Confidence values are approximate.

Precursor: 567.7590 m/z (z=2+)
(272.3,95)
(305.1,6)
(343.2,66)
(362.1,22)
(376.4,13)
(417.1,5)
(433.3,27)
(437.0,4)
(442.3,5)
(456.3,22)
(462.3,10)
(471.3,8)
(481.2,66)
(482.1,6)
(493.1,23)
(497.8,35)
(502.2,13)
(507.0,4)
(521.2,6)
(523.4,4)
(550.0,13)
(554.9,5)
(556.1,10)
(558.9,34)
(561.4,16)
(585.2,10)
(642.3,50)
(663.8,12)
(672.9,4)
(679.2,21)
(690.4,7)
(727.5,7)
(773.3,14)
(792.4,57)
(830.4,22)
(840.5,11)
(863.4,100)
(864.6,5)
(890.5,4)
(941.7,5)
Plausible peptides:
* (ac)-MMGMGEIAPR [secure, 99%]
Molecular formula: C46H79N13O14S3
Share of listed intensity explained: 73%
Bonds covered: 8 of 9
Source protein: Interferon-related developmental regulator N-terminal domain-containing protein (PAPYR_4006, A0ABQ8UL64)
Location: 1-10
Measured neutral mass: 1133.503 Da
Marked peaks: 863.4 -> b8, 272.3 -> y2, 481.2 -> y9²⁺, 343.2 -> y3, 792.4 -> b7, 642.3 -> y6, 558.9 -> p-H2O²⁺, 493.1 -> b4, 362.1 -> b3, 830.4 -> y8, 456.3 -> y4, 679.2 -> b6, 773.3 -> y7, 550.0 -> b5, 585.2 -> y5, 305.1 -> b2

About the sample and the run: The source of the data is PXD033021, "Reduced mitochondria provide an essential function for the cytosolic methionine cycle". The sample analysed here came from Paratrimastix pyriformis. Differential centrifugation fractions (9 pellets plus cytosol); SP3 trypsin digestion; TMT10plex labelling; pooled and high-pH reversed-phase fractionated into 8 fractions; nanoLC on 50 cm EASY-Spray column, Orbitrap Fusion SPS-MS3. The digesting enzyme was trypsin. Mass spectrometer Orbitrap Fusion, fragmentation CID. MS2 resolution: low (0.5 m/z tolerance).